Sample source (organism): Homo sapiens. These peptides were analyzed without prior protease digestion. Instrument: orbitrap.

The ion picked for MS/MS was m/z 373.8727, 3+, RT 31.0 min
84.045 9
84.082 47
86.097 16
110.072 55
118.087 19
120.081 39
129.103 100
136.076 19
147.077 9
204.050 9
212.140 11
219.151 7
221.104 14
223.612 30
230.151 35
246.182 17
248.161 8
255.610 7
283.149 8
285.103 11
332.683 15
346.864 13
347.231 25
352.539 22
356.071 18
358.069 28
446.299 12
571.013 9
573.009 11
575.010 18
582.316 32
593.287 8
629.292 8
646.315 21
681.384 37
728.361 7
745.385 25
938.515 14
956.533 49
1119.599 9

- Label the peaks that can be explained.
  [(110.072, "H immonium"), (84.082, "K-17 immonium"), (120.081, "F immonium"), (347.231, "y3"), (352.539, "parent-64^3"), (118.087, "y1"), (246.182, "y2"), (221.104, "b2-64"), (446.299, "y4"), (285.103, "b2"), (1119.599, "parent"), (255.610, "b4-17^2")]

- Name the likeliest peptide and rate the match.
  HM[+15.9949]KNFVTKV (near certain, 99%)

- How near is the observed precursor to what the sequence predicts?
  Since the calculated m/z is 373.8708, the error works out to +5.0 ppm.